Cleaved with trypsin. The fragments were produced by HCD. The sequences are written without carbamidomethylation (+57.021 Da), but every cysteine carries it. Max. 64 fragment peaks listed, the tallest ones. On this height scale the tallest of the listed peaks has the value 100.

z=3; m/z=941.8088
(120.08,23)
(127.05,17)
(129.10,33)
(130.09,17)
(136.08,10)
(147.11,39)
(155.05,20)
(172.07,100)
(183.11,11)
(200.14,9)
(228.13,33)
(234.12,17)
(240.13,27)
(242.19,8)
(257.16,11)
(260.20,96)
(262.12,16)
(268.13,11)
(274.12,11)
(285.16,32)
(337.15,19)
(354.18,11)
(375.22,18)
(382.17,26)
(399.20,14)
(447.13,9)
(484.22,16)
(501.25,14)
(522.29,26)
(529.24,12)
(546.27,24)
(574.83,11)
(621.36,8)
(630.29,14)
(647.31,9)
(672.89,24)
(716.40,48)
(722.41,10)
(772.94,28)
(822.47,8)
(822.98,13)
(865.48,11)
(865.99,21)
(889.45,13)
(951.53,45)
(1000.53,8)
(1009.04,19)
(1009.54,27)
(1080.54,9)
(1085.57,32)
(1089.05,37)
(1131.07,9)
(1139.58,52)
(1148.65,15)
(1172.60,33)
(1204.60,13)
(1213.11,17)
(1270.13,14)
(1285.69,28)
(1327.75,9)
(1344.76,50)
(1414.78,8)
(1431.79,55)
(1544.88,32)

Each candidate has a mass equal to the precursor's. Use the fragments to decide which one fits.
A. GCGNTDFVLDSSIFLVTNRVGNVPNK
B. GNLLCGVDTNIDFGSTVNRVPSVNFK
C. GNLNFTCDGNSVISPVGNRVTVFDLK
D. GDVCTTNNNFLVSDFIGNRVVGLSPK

Candidate C. b and y ions matched in the spectrum: 1 for A, 4 for B, 27 for C and 1 for D.

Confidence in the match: 99%
Ion assignments:
120.08 → immonium F
129.10 → y1-H2O
130.09 → y1-NH3
147.11 → y1
155.05 → b2-NH3
172.07 → b2
200.14 → int NL-CO
228.13 → int NL
234.12 → int NF-CO
242.19 → y2-H2O
257.16 → a3
260.20 → y2
262.12 → int NF
268.13 → b3-NH3
285.16 → b3
375.22 → y3
382.17 → b4-NH3
399.20 → b4
447.13 → int CDGN
522.29 → y4
529.24 → b5-NH3
546.27 → b5
574.83 → y10++
621.36 → y5
630.29 → b6-NH3
647.31 → b6
672.89 → y12++
716.40 → y13++
722.41 → y6
772.94 → y14++
822.47 → y15++
822.98 → y15++ 13C
865.99 → y16++
951.53 → y18++
1000.53 → y19-NH3++
1009.04 → y19++
1009.54 → y19++ 13C
1080.54 → y20-NH3++
1089.05 → y20++
1131.07 → y21-NH3++
1139.58 → y21++
1148.65 → y10
1204.60 → y22-NH3++
1213.11 → y22++
1270.13 → y23++
1344.76 → y12
1414.78 → y13-NH3
1431.79 → y13
1544.88 → y14